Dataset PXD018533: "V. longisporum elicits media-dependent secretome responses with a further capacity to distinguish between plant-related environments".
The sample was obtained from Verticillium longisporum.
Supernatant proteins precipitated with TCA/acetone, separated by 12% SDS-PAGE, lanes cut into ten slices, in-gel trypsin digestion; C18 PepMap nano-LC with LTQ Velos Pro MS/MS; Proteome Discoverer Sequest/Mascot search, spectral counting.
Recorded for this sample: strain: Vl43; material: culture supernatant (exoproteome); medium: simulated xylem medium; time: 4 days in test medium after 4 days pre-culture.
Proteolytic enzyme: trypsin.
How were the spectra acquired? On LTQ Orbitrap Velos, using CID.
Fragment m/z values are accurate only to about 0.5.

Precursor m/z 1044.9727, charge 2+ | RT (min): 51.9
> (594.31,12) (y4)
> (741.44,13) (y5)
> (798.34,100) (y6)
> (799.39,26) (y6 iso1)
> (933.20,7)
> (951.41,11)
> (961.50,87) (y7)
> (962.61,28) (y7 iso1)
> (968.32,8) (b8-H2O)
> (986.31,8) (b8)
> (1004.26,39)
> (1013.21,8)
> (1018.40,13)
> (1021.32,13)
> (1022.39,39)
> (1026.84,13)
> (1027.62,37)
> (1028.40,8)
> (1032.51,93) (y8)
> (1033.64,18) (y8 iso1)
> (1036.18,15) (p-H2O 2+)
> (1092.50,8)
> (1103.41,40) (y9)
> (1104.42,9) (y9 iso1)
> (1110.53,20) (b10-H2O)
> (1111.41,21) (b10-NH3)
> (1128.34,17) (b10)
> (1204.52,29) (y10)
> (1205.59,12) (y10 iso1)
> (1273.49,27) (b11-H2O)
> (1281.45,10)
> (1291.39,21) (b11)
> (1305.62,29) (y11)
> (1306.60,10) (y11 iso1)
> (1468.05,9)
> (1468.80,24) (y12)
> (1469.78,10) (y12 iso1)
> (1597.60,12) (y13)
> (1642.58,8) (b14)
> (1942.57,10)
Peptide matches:
1. QSLYEYTTAAYGFM[Oxidation]NWK, firm, 99%
PTMs: oxidation on M14
Molecular formula: C97H133N21O29S
Monoisotopic mass: 2087.9299 Da
Backbone bonds with an ion: 11 of 16
Neutral mass: 2087.931 Da
Residues whose order the peaks leave open: Q1-Y4, N15-K17